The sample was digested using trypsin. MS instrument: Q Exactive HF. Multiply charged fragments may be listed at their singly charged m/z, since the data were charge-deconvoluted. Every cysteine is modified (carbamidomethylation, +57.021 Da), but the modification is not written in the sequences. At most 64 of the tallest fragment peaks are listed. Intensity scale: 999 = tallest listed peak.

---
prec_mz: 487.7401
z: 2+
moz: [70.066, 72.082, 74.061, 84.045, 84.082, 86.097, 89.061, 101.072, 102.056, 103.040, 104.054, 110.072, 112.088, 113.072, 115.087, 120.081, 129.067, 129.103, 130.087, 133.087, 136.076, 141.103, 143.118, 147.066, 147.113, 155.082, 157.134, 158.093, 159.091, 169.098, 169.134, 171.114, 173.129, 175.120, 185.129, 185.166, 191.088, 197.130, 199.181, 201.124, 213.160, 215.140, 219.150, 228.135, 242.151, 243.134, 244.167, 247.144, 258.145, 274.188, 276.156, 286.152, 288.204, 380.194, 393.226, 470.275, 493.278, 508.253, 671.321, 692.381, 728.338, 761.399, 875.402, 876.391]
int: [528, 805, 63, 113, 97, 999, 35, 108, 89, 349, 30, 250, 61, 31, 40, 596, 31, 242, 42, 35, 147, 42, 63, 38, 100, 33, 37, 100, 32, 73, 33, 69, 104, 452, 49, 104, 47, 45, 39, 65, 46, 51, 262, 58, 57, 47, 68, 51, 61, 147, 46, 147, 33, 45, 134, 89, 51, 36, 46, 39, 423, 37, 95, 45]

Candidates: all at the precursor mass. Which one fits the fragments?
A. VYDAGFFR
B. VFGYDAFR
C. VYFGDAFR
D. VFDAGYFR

B, sequence VFGYDAFR. Compare the matched b and y ions: 2 for A, 7 for B, 4 for C and 4 for D.

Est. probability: 99%
Identified fragments:
72.082 imm V
112.088 imm R-NH3
120.081 imm F
136.076 imm Y
158.093 y1-NH3
175.120 y1
219.150 a2
247.144 b2
393.226 y3
508.253 y4
671.321 y5
728.338 y6
875.402 y7